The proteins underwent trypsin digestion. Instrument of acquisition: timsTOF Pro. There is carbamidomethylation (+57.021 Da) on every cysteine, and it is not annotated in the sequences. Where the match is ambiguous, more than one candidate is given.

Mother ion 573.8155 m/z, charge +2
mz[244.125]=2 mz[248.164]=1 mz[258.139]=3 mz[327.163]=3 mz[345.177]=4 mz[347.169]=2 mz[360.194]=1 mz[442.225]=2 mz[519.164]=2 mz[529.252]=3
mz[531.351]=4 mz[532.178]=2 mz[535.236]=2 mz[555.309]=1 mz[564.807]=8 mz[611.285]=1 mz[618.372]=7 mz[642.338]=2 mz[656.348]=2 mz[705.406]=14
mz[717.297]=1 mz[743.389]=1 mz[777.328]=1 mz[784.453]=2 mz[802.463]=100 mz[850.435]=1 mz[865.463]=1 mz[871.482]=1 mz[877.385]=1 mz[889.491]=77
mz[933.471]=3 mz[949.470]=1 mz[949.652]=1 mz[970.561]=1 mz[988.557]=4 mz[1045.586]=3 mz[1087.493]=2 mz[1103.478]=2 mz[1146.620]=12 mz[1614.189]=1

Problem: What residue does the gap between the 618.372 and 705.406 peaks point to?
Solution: The residue matching the gap of 87.034 is serine (S), residue mass 87.032.

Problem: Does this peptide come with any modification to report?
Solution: Negative.

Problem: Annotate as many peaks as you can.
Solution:
ion	m/z
y2+	248.16
y5+	531.35
y6+	618.37
y7+	705.41
y8+	802.46
y9+	889.49
y10+	988.56
y11+	1045.59
b3+	258.14
b4+	345.18
b5+	442.23
b6+	529.25
y8-H2O+	784.45
y9-H2O+	871.48
y10-H2O+	970.56
b4-H2O+	327.16
prec-H2O++	564.81
prec+	1146.62
internal-GVS	244.13
internal-PSSGIL	555.31

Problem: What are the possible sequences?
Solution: TGVSPSSGILTK, probability 99%